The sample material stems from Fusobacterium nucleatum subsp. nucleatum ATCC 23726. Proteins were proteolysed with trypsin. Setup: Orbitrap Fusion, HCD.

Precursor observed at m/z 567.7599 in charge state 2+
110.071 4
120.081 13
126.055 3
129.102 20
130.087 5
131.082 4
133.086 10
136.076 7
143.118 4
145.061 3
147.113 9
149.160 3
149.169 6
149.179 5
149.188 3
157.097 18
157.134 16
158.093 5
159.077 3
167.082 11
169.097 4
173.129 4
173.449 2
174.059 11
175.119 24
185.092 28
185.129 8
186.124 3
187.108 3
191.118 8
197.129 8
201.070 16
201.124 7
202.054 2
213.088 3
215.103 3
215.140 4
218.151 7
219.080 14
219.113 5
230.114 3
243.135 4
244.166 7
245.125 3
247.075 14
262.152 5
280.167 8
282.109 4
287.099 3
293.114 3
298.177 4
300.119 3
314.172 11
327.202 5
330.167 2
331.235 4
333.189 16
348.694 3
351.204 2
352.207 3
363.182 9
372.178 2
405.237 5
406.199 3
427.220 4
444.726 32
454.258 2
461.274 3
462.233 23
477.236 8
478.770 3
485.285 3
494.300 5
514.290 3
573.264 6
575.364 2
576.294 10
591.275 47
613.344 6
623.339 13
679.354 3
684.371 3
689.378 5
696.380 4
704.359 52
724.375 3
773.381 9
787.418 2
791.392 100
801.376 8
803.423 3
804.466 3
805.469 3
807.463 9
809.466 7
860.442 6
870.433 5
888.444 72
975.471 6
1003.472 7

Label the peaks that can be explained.
131.082 AS-CO internal | 157.097 PS-CO internal | 158.093 y1-NH3 | 159.077 AS internal | 167.082 PS-H2O internal | 173.129 SL-CO internal | 175.119 y1 | 185.092 PS internal | 201.124 SL internal | 213.088 DP internal | 215.140 LE-CO internal | 219.080 a2 | 243.135 LE internal | 245.125 y2-NH3 | 247.075 b2 | 262.152 y2 | 280.167 PSL-H2O internal | 282.109 DPS-H2O internal | 298.177 PSL internal | 300.119 DPS internal | 330.167 SLE internal | 333.189 y3 | 372.178 LEE internal | 427.220 PSLE internal | 444.726 y8^2+ | 462.233 y4 | 573.264 y5-H2O | 591.275 y5 | 704.359 y6 | 773.381 y7-H2O | 791.392 y7 | 870.433 y8-H2O | 888.444 y8 | 1003.472 y9

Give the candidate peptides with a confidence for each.
MDPSLEEASR
Probability correct: 0.99

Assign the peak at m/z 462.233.
m/z 462.233 is due to y4, that is, the last 4 residues (EASR), charge 1+.

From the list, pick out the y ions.
y1, y2, y3, y4, y5, y6, y7, y8 and y9.